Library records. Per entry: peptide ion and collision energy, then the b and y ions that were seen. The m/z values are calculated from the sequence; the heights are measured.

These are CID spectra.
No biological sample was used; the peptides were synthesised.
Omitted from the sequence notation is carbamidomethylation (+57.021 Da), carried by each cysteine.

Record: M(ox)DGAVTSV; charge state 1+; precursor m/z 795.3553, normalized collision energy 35
263.07/12 b2 | 306.17/2 y3 | 320.09/18 b3 | 391.13/50 b4 | 405.23/4 y4 | 476.27/2 y5 |
490.20/100 b5 | 533.29/5 y6 | 591.24/67 b6 | 678.28/49 b7

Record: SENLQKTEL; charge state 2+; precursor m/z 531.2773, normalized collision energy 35
217.08/14 b2 | 261.14/6 y2 | 331.12/9 b3 | 362.19/8 y3 | 366.22/1 y6++ | 401.21/4 b7++ |
423.24/7 y7++ | 444.21/26 b4 | 465.73/100 b8++ | 487.76/2 y8++ | 490.29/30 y4 | 572.27/16 b5 |
618.35/32 y5 | 700.36/11 b6 | 731.43/9 y6 | 801.41/32 b7 | 845.47/30 y7 | 930.45/57 b8

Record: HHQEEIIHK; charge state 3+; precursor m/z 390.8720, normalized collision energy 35
147.11/2 y1 | 202.10/2 b3++ | 255.67/2 y4++ | 266.62/12 b4++ | 275.13/9 b2 | 284.17/2 y2 |
320.19/3 y5++ | 331.14/18 b5++ | 384.72/100 y6++ | 397.26/4 y3 | 403.18/2 b3 | 444.22/1 b7++ |
448.75/4 y7++ | 510.34/6 y4 | 512.75/12 b8++ | 517.27/6 y8++ | 532.23/3 b4 | 639.38/4 y5 |
661.27/5 b5 | 774.35/1 b6 | 887.44/3 b7

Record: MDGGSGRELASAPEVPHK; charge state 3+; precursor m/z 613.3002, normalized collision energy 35
247.07/4 b2 | 284.17/1 y2 | 353.70/31 y6++ | 381.22/8 y3 | 389.22/5 y7++ | 432.73/4 y8++ |
452.20/3 b9++ | 468.25/2 y9++ | 480.29/4 y4 | 487.72/8 b10++ | 531.24/16 b11++ | 566.76/28 b12++ |
661.27/1 b7 | 679.80/2 b14++ | 695.88/4 y13++ | 706.39/100 y6 | 729.34/5 b15++ | 739.39/1 y14++ |
767.90/3 y15++ | 777.43/6 y7 | 790.31/1 b8 | 796.41/31 y16++ | 846.39/6 b17++ | 853.93/22 y17++ |
864.46/13 y8 | 903.40/2 b9 | 935.49/4 y9 | 974.44/4 b10 | 1061.47/3 b11 | 1132.51/11 b12

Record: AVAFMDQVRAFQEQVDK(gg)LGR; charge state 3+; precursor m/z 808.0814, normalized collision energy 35
232.14/2 y2 | 242.15/3 b3 | 345.22/6 y3 | 389.22/4 b4 | 401.23/2 y6++ | 465.26/2 y7++ |
509.76/2 b9++ | 520.26/7 b5 | 529.78/3 y8++ | 545.28/4 b10++ | 587.36/20 y4 | 593.81/2 y9++ |
618.81/2 b11++ | 635.29/3 b6 | 667.35/6 y10++ | 682.84/8 b12++ | 702.39/39 y5 | 747.36/7 b13++ |
763.34/6 b7 | 780.92/37 y12++ | 801.46/8 y6 | 811.39/3 b14++ | 830.45/11 y13++ | 860.93/5 b15++ |
862.41/9 b8 | 894.48/21 y14++ | 918.44/4 b16++ | 929.52/11 y7 | 951.99/26 y15++ | 1018.51/100 b9 |
1039.51/5 b17++ | 1058.56/10 y8 | 1089.55/11 b10 | 1091.05/25 y17++ | 1096.05/10 b18++ | 1124.56/3 b19++ |
1126.57/84 y18++ | 1186.62/5 y9 | 1236.62/8 b11 | 1364.68/4 b12 | 1493.72/2 b13 | 1621.78/1 b14 |
1720.85/1 b15